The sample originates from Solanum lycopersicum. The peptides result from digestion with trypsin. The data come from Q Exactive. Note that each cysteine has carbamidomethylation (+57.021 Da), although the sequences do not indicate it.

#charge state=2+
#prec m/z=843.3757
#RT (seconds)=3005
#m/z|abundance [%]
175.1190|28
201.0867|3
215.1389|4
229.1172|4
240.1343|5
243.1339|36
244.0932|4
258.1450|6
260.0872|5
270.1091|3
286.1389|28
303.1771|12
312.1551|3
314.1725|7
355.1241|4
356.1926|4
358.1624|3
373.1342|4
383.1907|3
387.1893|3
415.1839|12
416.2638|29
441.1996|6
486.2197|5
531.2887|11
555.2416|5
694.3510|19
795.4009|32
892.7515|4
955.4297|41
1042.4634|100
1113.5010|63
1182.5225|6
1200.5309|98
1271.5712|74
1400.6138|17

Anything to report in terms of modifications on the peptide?
None.

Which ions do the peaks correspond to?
[(175.1190, "y1 +R"), (303.1771, "y2 +Q"), (416.2638, "y3 +L"), (531.2887, "y4 +D"), (694.3510, "y5 +Y"), (795.4009, "y6 +T"), (955.4297, "y7 +C"), (1042.4634, "y8 +S"), (1113.5010, "y9 +A"), (1200.5309, "y10 +S"), (1271.5712, "y11 +A"), (1400.6138, "y12 +E"), (286.1389, "b3 +GDL"), (415.1839, "b4 +E"), (486.2197, "b5 +A"), (1182.5225, "y10-H2O"), (555.2416, "b6-H2O"), (258.1450, "a3"), (387.1893, "a4"), (201.0867, "int. EA"), (215.1389, "int. LE-CO"), (229.1172, "int. DL"), (243.1339, "int. LE"), (314.1725, "int. LEA"), (358.1624, "int. DLE")]

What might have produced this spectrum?
GDLEASASCTYDLQR - 99%

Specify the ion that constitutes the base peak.
The ion at m/z 1042.4634 is y8, corresponding to the last 8 residues (SCTYDLQR), charge 1+.